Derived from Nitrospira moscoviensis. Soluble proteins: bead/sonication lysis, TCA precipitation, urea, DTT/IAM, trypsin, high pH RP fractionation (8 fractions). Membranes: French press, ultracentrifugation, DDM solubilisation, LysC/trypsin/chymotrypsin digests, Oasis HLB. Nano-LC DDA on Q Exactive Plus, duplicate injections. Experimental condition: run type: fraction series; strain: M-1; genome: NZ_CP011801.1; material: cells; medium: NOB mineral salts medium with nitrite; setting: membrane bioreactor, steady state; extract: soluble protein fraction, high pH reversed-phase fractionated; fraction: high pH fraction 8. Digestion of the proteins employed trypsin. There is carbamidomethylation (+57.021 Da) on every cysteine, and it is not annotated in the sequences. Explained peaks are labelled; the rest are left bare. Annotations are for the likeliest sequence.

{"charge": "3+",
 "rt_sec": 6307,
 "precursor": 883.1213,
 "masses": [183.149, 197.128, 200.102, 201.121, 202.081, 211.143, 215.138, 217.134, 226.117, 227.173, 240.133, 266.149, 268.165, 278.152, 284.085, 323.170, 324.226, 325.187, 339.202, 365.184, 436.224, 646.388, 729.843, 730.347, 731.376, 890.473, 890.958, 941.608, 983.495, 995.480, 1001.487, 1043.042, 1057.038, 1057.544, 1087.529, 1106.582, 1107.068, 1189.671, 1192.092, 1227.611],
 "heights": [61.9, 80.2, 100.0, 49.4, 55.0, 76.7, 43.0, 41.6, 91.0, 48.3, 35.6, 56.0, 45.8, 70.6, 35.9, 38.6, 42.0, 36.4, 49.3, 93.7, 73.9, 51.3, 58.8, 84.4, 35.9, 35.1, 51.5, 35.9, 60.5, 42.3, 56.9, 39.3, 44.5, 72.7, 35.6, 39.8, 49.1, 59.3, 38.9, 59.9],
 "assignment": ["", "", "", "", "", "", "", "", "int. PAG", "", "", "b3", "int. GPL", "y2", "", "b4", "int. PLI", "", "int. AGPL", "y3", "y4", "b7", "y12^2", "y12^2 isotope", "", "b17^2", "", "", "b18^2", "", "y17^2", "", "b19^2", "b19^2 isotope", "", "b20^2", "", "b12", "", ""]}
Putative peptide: PPAGPLITLLTDFGDRDWFVASMK (confidence 0.90)
Monoisotopic mass: 2646.3516 Da; Explained intensity: 52%; Cleavages seen: 10 of 23; Protein: Adenosyl-chloride synthase (NITMOv2_3319, A0A0K2GGF8); Protein positions: 2-25; Organism: Nitrospira moscoviensis; Stretches of unproven order: P1-A3, P5-I7, T8-D12, F13-D17, M23-K24